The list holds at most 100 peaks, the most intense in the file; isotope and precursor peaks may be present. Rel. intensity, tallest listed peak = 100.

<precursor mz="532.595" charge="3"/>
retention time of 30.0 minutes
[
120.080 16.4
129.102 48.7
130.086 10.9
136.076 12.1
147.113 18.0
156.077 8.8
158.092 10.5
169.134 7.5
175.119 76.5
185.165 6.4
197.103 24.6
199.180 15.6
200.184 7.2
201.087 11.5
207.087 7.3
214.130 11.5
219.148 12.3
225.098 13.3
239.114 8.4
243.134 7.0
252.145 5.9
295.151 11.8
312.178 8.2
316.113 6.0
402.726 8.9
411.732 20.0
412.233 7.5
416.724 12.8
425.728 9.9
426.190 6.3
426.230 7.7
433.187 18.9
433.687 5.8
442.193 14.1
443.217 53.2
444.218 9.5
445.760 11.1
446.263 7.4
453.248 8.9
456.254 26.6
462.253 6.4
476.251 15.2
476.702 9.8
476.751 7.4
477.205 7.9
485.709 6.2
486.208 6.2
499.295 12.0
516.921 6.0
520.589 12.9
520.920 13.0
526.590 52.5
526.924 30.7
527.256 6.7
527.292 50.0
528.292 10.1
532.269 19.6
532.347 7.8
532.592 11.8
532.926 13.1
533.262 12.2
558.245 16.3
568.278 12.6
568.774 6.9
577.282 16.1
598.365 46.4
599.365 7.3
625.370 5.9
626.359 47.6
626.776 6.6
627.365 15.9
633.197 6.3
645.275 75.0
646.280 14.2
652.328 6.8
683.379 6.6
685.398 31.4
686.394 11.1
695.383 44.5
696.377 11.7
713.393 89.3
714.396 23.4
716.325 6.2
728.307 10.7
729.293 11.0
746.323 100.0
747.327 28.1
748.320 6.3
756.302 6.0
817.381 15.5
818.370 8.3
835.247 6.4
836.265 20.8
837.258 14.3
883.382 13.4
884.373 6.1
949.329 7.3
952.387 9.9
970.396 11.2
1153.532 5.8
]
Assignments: 175.119 y1+ +R, 312.178 y2+ +H, 443.217 y3+ +M, 558.245 y4+ +D, 645.275 y5+ +S, 746.323 y6+ +T, 883.382 y7+ +H, 442.193 y7++, 485.709 y8++ +S, 214.130 b2+ +GR, 456.254 b4+ +LE, 527.292 b5+ +A, 626.359 b6+ +V, 713.393 b7+ +S, 425.728 b8++ +H, 476.251 b9++ +T, 577.282 b11++ +SD, 158.092 y1-NH3+, 295.151 y2-NH3+, 426.190 y3-NH3+, 728.307 y6-H2O+, 729.293 y6-NH3+, 433.187 y7-H2O++, 476.702 y8-H2O++, 626.776 y11-NH3++, 197.103 b2-NH3+, 695.383 b7-H2O+, 416.724 b8-H2O++, 568.278 b11-H2O++, 499.295 a5+, 598.365 a6+, 685.398 a7+, 526.590 prec-H2O+++, 532.592 prec+++, 201.087 internal EA, 207.087 internal SH-H2O, 225.098 internal SH, 239.114 internal HT, 243.134 internal LE, 426.230 b8++ isotope, 433.687 y7-H2O++ isotope, 444.218 y3+ isotope, 476.751 b9++ isotope, 477.205 y8-H2O++ isotope, 486.208 y8++ isotope, 526.924 prec-H2O+++ isotope, 527.256 prec-H2O+++ 2nd isotope, 528.292 b5+ isotope, 532.926 prec+++ isotope, 533.262 prec+++ 2nd isotope, 599.365 a6+ isotope, 627.365 b6+ isotope, 646.280 y5+ isotope, 714.396 b7+ isotope, 747.327 y6+ isotope
Best hit: GRLEAVSHTSDMHR
How sure: 99%
Modifications: none; Monoisotopic mass: 1594.7634 Da; Explained intensity: 72%; Bond coverage: 11 of 13; Source protein: Adenylyl cyclase-associated protein 1 (CAP1, Q01518); Location: 16-29; Neutral mass: 1594.763 Da; Order not shown by the fragments: G1-R2, L3-E4

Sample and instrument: Sample species: Homo sapiens. Conditions of this sample: clinical group: histologically normal; time: fetal; material: liver; extract: basic reversed-phase peptide fractionation; method: basic reversed-phase fractionation, LTQ Orbitrap Elite; fraction: 22. Fragmentation was carried out by HCD.